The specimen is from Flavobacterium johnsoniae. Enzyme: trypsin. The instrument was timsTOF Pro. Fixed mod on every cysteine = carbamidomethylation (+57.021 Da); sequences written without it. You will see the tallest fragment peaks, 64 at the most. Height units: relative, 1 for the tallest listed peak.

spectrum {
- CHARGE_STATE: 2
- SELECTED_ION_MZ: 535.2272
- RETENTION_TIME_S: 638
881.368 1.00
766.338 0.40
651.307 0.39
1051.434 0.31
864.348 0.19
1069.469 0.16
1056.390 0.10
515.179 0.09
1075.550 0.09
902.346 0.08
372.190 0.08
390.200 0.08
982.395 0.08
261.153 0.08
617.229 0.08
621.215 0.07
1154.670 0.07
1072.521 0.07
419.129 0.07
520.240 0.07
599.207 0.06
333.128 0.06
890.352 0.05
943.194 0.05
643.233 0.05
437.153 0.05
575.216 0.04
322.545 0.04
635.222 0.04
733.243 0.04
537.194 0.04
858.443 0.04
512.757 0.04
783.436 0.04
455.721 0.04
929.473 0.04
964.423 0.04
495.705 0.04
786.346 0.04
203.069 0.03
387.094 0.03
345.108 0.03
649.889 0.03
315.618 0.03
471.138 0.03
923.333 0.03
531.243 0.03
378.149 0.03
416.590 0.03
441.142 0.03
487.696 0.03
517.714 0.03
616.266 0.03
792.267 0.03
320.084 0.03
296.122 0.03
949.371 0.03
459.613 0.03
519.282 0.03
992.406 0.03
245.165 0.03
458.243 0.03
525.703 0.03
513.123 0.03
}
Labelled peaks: 261.153 is y2+; 372.190 is y3-H2O+; 390.200 is y3+; 515.179 is b5-H2O+; 520.240 is y4-NH3+; 651.307 is y5+; 766.338 is y6+; 792.267 is b7-NH3+; 864.348 is y7-NH3+; 881.368 is y7+; 923.333 is b8+; 982.395 is y8+
First choice: STDDNFENK 0.99
PTMs: none
Formula: C43H64N12O20
Error: +3.6 ppm
Protein: Probable protein-translocating porin PorT (SAMN05444388_101475, A0A1M6QV27)
Organism: Flavobacterium johnsoniae